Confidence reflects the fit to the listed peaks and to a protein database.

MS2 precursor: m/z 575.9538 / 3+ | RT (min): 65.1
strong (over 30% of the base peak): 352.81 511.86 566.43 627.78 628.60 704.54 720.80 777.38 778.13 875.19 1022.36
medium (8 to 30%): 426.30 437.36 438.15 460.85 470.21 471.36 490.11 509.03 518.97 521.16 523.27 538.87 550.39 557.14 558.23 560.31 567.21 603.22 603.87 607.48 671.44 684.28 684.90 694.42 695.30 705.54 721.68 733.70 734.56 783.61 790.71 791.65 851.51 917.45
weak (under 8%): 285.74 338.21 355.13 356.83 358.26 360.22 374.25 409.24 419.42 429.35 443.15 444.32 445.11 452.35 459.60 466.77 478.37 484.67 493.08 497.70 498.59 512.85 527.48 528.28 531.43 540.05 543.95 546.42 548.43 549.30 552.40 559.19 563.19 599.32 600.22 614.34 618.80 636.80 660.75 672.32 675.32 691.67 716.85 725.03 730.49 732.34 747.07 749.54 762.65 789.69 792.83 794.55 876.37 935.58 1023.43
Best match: VEYEPEQFPGLVYR - secure
PTMs: none; Molecular formula: C81H116N18O24; Backbone bonds with an ion: 8 of 13; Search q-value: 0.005; Protein match: TATA-box-binding protein (tbp, R9TBV6); Observed mass: 1724.840 Da
Annotated peaks: y2 at 338.21 | y3 at 437.36 | y4 at 550.39 | y5 at 607.48 | y6 at 704.54 | y6^2 at 352.81 | y7 at 851.51 | y7^2 at 426.30 | y8^2 at 490.11 | y10^2 at 603.22 | b4 at 521.16 | b7 at 875.19 | b7^2 at 438.15 | b8 at 1022.36 | b8^2 at 511.86 | b9^2 at 560.31 | b12^2 at 695.30 | b5-H2O at 600.22 | y6 isotope at 705.54 | b7 isotope at 876.37 | b8 isotope at 1023.43

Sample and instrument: organism=Methanomassiliicoccus luminyensis B10. Conditions of this sample: strain: B10 (DSM 25720); material: cell pellet; medium: Mpt1 medium with 16.7 mM trimethylamine; setting: anoxic batch culture, H2/CO2 80:20, 37 °C, dark; time: early exponential growth phase; extract: whole-cell protein, SDS-PAGE in-gel digest. Enzymatic digestion was performed using trypsin. Spectra from LTQ Orbitrap, fragmentation method CID. Low-resolution MS/MS; allow 0.5 m/z on fragment masses.